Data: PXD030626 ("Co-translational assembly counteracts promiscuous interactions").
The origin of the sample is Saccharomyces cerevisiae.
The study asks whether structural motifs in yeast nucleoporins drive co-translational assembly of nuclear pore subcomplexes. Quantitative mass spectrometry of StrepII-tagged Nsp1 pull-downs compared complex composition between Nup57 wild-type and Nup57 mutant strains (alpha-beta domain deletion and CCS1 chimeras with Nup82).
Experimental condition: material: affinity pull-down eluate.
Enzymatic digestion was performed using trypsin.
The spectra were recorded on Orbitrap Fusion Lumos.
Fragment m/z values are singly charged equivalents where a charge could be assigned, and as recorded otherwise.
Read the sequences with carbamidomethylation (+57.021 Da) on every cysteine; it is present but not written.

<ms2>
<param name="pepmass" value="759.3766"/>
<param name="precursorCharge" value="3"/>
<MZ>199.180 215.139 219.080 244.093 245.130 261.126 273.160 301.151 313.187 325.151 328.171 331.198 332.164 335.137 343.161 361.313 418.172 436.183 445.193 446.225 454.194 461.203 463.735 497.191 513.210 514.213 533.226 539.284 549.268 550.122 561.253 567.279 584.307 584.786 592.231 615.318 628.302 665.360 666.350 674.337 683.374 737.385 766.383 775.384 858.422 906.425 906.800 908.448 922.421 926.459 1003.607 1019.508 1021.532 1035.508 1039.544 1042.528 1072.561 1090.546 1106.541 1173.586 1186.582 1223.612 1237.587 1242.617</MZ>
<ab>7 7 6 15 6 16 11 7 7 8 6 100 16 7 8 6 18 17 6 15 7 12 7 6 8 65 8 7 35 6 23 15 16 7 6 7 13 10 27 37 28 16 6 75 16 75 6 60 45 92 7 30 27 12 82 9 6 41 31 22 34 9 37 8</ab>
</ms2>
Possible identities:
1) QPGSTIVAGDIMAIM[Oxidation]TLDDPSK (weak)
2) QPGSTIVAGDIM[Oxidation]AIMTLDDPSK (weak)
Marked peaks (first sequence):
  331.198 y3
  926.459 b10
  1039.544 b11
  775.384 y7
  908.448 b10-18
  922.421 y8
  674.337 y6
  1237.587 y11
  1106.541 y10
  683.374 b7
  666.350 b7-17
  1021.532 b11-18
  561.253 y5
  1173.586 y11-64
  332.164 internal-AIM[Oxidation]
  261.126 internal-IM[Oxidation]
  584.307 b6
  737.385 b8-17
  858.422 y8-64
  244.093 internal-AGD
  567.279 b6-17
  446.225 y4
  1035.508 y9
  665.360 b7-18
  1223.612 b13-18
  343.161 internal-PGST
  313.187 y3-18
  215.139 internal-TI
  454.194 b5-17
  445.193 internal-TLDD
  245.130 internal-IM